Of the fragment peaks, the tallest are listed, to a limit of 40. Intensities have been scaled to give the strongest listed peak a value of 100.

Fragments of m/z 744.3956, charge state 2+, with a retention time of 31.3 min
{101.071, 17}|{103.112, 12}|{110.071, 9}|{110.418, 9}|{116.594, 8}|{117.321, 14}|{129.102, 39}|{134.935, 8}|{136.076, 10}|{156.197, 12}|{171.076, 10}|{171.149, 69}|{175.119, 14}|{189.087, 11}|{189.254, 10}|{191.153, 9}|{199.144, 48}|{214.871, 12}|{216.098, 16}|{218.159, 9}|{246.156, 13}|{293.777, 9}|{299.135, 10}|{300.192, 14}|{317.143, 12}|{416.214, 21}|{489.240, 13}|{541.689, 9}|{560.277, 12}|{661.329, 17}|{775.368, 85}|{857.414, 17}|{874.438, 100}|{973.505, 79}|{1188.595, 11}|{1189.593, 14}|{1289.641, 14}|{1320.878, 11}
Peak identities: 175.119 [y1], 246.156 [y2], 489.240 [y4], 560.277 [y5], 661.329 [y6], 775.368 [y7], 874.438 [y8], 973.505 [y9], 1188.595 [y11], 1289.641 [y12], 199.144 [b2], 300.192 [b3], 857.414 [y8-NH3], 171.149 [a2], 171.076 [internal TS-H2O], 189.087 [internal TS], 216.098 [internal SQ], 299.135 [internal TSQ-H2O], 317.143 [internal TSQ], 416.214 [internal VTSQ], 101.071 [Imm-Q], 1189.593 [y11 isotope]
Match: VVTSQVVNTANEAR
Estimated probability: 99%
Mods: none | Calculated monoisotopic mass: 1486.7740 Da | Precursor mass error: +1.8 ppm | Backbone bonds with an ion: 10 of 13 | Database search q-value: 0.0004 | Source protein: Inter-alpha-trypsin inhibitor heavy chain H1 (ITIH1, P19827) | Location: 70-83 | Taxon: Homo sapiens | Order taken from the database: S4-Q5, N11-E12

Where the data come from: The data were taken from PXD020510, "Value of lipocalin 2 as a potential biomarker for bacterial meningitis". organism=Homo sapiens. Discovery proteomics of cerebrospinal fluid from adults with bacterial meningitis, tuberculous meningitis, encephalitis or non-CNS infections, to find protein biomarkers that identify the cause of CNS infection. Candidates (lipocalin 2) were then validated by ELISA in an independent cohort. Conditions of this sample: material: cerebrospinal fluid. Protein cleavage by trypsin. Data acquired on Q Exactive HF.